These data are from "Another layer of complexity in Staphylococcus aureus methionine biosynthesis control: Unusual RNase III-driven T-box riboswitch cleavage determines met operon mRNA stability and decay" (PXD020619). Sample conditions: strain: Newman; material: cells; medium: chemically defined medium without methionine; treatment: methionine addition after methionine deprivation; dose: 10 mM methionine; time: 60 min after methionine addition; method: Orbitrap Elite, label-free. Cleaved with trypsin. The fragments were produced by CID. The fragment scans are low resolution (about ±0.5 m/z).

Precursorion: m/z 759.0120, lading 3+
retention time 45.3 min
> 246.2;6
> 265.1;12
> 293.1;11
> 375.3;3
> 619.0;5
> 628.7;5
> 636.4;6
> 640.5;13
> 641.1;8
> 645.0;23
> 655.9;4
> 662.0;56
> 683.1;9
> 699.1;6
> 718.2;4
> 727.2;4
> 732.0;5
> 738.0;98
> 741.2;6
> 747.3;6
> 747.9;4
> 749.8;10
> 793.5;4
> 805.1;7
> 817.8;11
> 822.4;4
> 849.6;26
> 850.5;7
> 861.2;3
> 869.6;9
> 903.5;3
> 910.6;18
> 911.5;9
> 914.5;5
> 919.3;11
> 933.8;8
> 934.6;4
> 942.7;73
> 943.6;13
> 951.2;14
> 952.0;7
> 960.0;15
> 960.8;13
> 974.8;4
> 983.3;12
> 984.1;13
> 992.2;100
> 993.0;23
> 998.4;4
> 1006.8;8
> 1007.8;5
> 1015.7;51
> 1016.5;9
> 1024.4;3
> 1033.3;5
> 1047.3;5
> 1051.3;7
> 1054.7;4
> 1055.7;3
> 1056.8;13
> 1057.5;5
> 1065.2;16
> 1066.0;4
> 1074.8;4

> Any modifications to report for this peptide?
Yes, oxidation on M7.

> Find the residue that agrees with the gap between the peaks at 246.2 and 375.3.
The difference is 129.1, which corresponds to glutamate (E), residue mass 129.0.

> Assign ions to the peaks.
246.2 is y2 +VK, 375.3 is y3 +E, 822.4 is y7, 619.0 is y10^2 +REE, 683.1 is y11^2 +K, 747.3 is y12^2 +E, 849.6 is y14^2 +GM(ox), 942.7 is y16^2 +GE, 992.2 is y17^2 +V, 662.0 is y17^3, 1056.8 is y18^2 +E, 293.1 is b2 +YE, 951.2 is b16^2, 1015.7 is b17^2 +E, 1065.2 is b18^2 +V, 265.1 is a2

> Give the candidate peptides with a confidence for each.
- YEVGEGM(ox)EKREENFADEVK (prob. 99%)

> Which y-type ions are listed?
y2, y3, y7, y10, y11, y12, y14, y16, y17 and y18.

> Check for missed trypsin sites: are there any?
No cut occurred after K9 and R10, so the count is 2.

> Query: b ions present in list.
b2, b16, b17 and b18.